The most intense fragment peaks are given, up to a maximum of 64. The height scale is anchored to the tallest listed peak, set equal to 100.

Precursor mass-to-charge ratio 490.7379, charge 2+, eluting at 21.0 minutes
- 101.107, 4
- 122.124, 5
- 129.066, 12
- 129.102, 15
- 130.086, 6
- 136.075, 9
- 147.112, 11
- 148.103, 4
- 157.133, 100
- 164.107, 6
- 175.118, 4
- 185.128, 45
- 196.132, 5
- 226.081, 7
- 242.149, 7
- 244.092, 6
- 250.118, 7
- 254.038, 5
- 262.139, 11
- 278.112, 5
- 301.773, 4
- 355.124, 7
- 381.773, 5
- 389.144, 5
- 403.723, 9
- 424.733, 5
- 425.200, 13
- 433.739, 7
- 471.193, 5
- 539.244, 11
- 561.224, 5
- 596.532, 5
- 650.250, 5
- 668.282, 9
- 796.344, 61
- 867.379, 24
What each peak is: y1 +K (147.112), y2 +D (262.139), y4 +YN (539.244), y5 +E (668.282), y6 +Q (796.344), y7 +A (867.379), b2 +LA (185.128), y1-H2O (129.102), y1-NH3 (130.086), b4-NH3 (425.200), a2 (157.133), int(YN-CO) (250.118), int(YN) (278.112), Imm-K (101.107), Imm-Y (136.075)
Rank 1: LAQEYNDK (firm, 99%)
Error: +0.2 ppm; Cleavages seen: 6 of 7; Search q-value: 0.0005; Source protein: Uncharacterized protein (DASC09_054410, A0AAV5QUA0)

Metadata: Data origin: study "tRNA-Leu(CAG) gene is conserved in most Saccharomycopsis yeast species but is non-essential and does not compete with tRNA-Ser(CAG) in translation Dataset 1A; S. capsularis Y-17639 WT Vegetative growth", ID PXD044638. Taxon: Saccharomycopsis capsularis. Experimental condition: strain: NRRL Y-17639; genotype: wild type; material: cells; medium: YPD agar; time: vegetative growth, 3 days. Enzyme used for proteolysis: trypsin. Instrument: Q Exactive; fragmentation: HCD.